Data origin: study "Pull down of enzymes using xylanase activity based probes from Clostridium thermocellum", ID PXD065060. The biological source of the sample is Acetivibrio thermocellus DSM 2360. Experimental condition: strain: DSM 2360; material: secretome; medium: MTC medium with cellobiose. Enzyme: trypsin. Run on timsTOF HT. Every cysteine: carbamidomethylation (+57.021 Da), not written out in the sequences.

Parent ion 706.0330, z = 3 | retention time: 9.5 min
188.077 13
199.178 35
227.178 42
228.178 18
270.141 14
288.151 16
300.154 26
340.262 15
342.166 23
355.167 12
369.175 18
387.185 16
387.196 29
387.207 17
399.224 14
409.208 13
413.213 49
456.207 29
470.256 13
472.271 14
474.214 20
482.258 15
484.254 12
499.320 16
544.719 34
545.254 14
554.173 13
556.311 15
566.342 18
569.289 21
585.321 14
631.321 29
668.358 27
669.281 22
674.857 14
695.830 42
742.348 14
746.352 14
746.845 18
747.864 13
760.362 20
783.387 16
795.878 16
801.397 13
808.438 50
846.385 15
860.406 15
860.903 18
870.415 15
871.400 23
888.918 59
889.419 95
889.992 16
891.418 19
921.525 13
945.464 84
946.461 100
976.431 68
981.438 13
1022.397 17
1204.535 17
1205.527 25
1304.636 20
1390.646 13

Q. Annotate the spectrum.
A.
mz,ion
199.178,a2
227.178,b2
300.154,internal IGE
340.262,b3
387.185,internal GEVT
399.224,internal IGEV
413.213,y3
484.254,y4
545.254,y9²⁺
631.321,y5
695.830,y12²⁺
742.348,y6-H2O
746.352,y13²⁺
760.362,y6
795.878,y14²⁺
860.406,y15²⁺
860.903,y15²⁺ isotope
871.400,y7-H2O
888.918,y16²⁺
889.419,y7
945.464,y17²⁺
976.431,y8
1204.535,y10
1390.646,y12

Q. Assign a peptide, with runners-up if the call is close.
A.
1. ILIGEVTSVDISEEFAHEK (99%)

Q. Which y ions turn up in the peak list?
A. y3, y4, y5, y6, y7, y8, y9, y10, y12, y13, y14, y15, y16 and y17.

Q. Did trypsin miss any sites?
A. No missed sites.

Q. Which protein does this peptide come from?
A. Aldehyde-alcohol dehydrogenase (Cthe_0423, A3DCI2), residues 324 to 342.

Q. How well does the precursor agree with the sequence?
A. The m/z calculates to 706.0318, so the error is +1.7 ppm.